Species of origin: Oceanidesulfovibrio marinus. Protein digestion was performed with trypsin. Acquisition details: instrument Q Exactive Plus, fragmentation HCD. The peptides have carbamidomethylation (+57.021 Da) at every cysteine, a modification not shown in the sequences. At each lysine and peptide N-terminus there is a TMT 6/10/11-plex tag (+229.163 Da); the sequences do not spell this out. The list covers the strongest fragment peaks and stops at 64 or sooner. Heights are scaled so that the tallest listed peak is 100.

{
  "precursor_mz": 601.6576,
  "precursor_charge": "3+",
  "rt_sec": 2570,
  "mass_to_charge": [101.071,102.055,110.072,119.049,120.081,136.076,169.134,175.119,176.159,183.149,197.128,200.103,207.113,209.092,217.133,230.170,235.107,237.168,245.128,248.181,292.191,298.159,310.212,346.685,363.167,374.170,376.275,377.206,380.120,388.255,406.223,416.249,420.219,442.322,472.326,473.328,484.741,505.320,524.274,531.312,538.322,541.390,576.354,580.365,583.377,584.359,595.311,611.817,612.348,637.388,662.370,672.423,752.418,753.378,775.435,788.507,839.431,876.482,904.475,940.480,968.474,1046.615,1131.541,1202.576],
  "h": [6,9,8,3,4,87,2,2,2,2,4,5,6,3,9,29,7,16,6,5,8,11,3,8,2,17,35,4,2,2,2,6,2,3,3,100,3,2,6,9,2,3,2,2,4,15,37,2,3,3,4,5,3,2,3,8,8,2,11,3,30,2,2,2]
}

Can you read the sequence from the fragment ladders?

Precursor m/z = 601.6576, charge = 3+, neutral mass = 1801.951 Da.

The y series goes from the C-terminus, and its starting value is water plus a proton (19.018):
y1 376.275: +357.257 = K(+229.16)
y2 473.328: +97.053 = P
y4 672.423: +199.095 = possibly A + Q
Spacing between the final y ion and MH+: 1130.54 = a gap of unknown composition

b series | from N-terminus | start H+ (1.007):
b1 377.206: +376.199 = M(+15.99) with the terminal +229.16
b2 524.274: +147.068 = F
b3 595.311: +71.037 = A
b5 839.431: +244.120 = possibly F + P, or L/I + M
b6 968.474: +129.043 = E
b7 1131.541: +163.067 = Y
b8 1202.576: +71.035 = A
The gap from the last b ion to the whole peptide (MH+, less water) is 582.37, which corresponds to a gap of unknown composition

Joining the ladders at b 1202.576 and y 473.328: 128.06 = Q

Partial sequence: M(ox)FA[gap 244.120]EYAQPK.

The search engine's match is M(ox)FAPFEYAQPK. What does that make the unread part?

PF accounts for the 244.120 gap (calc. 244.121).
Total: 1801.948 Da calculated, 1801.951 Da from the precursor.

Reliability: very high
Peak annotations: y2 at 473.328; immonium Y at 136.076; b3 at 595.311; y1 at 376.275; b6 at 968.474; cleaved tag at 230.170; int(PFE) at 374.170; y2++ at 237.168; y3-NH3 at 584.359; b6-CH4SO at 904.475; int(PF-CO) at 217.133; b3-CH4SO at 531.312; immonium E at 102.055; b5 at 839.431; int(YA) at 235.107; immonium Q at 101.071; int(YA-CO) at 207.113; int(PF) at 245.128; b2 at 524.274; int(AQ) at 200.103; y4 at 672.423; y3-H2O at 583.377; immonium F at 120.081; b1 at 377.206; b5-CH4SO at 775.435; a6 at 940.480; int(YAQ) at 363.167; b7 at 1131.541; b8 at 1202.576